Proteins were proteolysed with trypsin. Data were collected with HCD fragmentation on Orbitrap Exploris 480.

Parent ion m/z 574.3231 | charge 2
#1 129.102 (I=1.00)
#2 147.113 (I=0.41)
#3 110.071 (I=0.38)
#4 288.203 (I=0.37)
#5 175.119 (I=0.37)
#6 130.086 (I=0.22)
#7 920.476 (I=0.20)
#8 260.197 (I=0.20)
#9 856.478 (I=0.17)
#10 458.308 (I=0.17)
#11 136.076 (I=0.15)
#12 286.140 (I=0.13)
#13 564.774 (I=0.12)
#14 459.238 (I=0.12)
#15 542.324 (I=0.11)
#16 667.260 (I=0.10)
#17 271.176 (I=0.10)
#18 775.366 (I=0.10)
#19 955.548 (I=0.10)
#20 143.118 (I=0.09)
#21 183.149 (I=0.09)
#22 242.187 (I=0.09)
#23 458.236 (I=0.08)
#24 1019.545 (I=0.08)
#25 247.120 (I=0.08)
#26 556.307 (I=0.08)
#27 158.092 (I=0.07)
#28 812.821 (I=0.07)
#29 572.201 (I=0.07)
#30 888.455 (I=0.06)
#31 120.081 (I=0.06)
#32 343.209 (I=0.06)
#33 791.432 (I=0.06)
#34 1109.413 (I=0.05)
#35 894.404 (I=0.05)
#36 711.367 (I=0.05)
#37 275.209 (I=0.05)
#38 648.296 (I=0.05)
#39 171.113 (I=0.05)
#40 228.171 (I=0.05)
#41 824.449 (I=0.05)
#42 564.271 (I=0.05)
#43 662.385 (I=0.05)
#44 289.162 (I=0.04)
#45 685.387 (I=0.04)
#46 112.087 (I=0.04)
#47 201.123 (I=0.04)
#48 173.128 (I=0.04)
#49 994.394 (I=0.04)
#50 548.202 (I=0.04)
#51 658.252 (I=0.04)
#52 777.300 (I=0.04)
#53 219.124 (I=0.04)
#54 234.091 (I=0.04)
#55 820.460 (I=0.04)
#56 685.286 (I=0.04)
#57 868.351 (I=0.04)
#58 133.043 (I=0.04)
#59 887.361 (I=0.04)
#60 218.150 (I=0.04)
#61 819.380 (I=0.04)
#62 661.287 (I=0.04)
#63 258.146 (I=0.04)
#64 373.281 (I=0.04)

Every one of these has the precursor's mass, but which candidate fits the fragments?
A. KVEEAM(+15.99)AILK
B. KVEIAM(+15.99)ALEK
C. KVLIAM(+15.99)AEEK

A = KVEEAM(+15.99)AILK.

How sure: 0.99
Labelled peaks: 129.102 (y1-H2O), 147.113 (y1), 130.086 (y1-NH3), 920.476 (y8), 260.197 (y2), 856.478 (y8-CH4SO), 542.324 (prec-CH4SO++), 775.366 (b7), 955.548 (y9-CH4SO), 242.187 (y2-H2O), 1019.545 (y9), 888.455 (b8), 791.432 (y7), 711.367 (b7-CH4SO), 228.171 (b2), 824.449 (b8-CH4SO), 662.385 (y6), 373.281 (y3)